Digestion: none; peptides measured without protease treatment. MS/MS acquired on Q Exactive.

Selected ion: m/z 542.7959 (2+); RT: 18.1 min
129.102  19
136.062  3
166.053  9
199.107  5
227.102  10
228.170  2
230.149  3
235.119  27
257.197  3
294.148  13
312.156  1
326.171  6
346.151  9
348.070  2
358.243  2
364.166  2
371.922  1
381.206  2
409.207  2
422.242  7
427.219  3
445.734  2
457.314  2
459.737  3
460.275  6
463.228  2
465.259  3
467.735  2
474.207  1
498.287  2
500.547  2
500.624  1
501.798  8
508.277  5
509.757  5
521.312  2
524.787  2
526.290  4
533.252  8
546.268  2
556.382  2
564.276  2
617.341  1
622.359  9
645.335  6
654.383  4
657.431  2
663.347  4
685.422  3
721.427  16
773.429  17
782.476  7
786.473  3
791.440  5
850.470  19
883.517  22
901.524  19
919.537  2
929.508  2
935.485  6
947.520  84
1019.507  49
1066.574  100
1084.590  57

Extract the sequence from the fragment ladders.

The precursor is at m/z 542.7959, its charge is 2+, and its neutral mass is 1083.577 Da.

y fragments, read from the C-terminus, starting with one water and one proton (19.018):
y1 166.053: +147.035 = M(+15.99)
y2 294.148: +128.095 = K
y3 422.242: +128.094 = K
y4 521.312: +99.070 = V
y5 622.359: +101.047 = T
y6 721.427: +99.068 = V
y7 850.470: +129.043 = E
y8 947.520: +97.050 = P
From the end of the y ladder to the whole peptide (MH+): 137.06 = H

b series (read from the N-terminus; start 1.007, a proton):
b2 235.119: +234.112 = a gap (could be A + Y, or F + S, or H + P, in either order)
b3 364.166: +129.047 = E
b4 463.228: +99.062 = V
b5 564.276: +101.048 = T
b6 663.347: +99.071 = V
b7 791.440: +128.093 = K
b8 919.537: +128.097 = K
Step from the final b ion to the whole peptide (MH+ - H2O): 147.04 = M(+15.99)

The peptide in the match is HPEVTVKKM[Oxidation], at 1083.575 Da by calculation.

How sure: 0.99
Assignments: 166.053 y1; 294.148 y2; 422.242 y3; 521.312 y4; 622.359 y5; 721.427 y6; 850.470 y7; 947.520 y8; 235.119 b2; 364.166 b3; 463.228 b4; 564.276 b5; 663.347 b6; 791.440 b7; 919.537 b8; 460.275 b8++; 230.149 y2-CH4SO; 358.243 y3-CH4SO; 457.314 y4-CH4SO; 657.431 y6-CH4SO; 786.473 y7-CH4SO; 929.508 y8-H2O; 465.259 y8-H2O++; 346.151 b3-H2O; 546.268 b5-H2O; 645.335 b6-H2O; 773.429 b7-H2O; 901.524 b8-H2O; 199.107 int(PE-CO); 227.102 int(PE); 228.170 int(VK); 257.197 int(KK); 326.171 int(PEV); 427.219 int(PEVT); 526.290 int(PEVTV); 654.383 int(PEVTVK)